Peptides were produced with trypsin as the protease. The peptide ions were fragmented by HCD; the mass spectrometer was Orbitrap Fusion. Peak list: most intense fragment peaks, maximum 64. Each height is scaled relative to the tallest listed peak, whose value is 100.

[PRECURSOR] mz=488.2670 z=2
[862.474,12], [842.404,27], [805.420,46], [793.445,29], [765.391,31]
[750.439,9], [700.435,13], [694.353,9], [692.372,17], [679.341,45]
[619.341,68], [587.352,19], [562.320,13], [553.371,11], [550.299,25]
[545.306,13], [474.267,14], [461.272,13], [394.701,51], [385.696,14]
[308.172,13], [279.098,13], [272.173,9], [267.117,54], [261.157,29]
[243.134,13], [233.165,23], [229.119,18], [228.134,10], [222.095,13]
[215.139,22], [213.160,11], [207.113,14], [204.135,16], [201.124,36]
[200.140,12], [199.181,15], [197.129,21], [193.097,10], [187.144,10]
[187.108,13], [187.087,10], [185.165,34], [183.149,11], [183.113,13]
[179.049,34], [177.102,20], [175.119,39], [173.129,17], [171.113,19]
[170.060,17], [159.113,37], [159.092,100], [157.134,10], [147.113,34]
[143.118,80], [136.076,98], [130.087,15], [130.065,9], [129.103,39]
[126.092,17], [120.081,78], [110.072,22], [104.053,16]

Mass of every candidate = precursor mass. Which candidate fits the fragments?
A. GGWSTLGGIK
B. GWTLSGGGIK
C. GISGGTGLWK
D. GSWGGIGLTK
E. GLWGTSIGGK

E, sequence GLWGTSIGGK.

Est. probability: 0.99
Peaks accounted for: {"imm(W)": 159.092, "a2": 143.118, "y7": 619.341, "y8-NH3++": 394.701, "y8": 805.420, "y1-H2O": 129.103, "y1": 147.113, "y3": 261.157, "b2": 171.113, "y2": 204.135, "y1-NH3": 130.087, "y6": 562.320, "y2-NH3": 187.108, "y5": 461.272, "internal IGG": 228.134}